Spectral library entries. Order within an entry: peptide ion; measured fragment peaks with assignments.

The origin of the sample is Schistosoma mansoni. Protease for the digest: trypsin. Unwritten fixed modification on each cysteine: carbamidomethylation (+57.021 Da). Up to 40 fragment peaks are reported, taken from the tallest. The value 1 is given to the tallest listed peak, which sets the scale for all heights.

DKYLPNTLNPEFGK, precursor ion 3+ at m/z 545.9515
[
120.081 [0.19] <Imm-F>
129.102 [0.48] <y1-18>
130.086 [0.11] <y1-17>
136.076 [0.19] <Imm-Y>
147.112 [0.14] <y1>
186.124 [0.06] <y2-18>
195.077 [0.07]
199.108 [0.06]
204.134 [0.17] <y2>
209.093 [0.09]
212.103 [0.35] <internal PN>
226.119 [0.14] <b2-18>
227.103 [0.24] <b2-17>
244.130 [0.12] <b2>
295.141 [0.14] <internal PNT-18>
313.151 [0.12] <internal PNT>
341.146 [0.17] <internal NPE>
351.203 [0.61] <y3>
374.172 [0.10] <internal PEF>
389.180 [0.17] <b3-18>
407.193 [0.14] <b3>
433.246 [0.10]
462.235 [0.15] <y4-18>
480.245 [0.11] <y4>
492.283 [0.10] <a4>
503.252 [0.06] <b4-17>
520.277 [0.61] <b4>
577.298 [1.00] <y5>
674.314 [0.12] <y6-17>
691.342 [0.66] <y6>
730.359 [0.06]
731.372 [0.26] <b6>
804.423 [0.19] <y7>
814.407 [0.19] <b7-18>
815.397 [0.06] <b7-17>
832.421 [0.17] <b7>
905.474 [0.05] <y8>
1081.560 [0.08]
1602.027 [0.17]
1602.245 [0.05]
]
Reliability: 0.99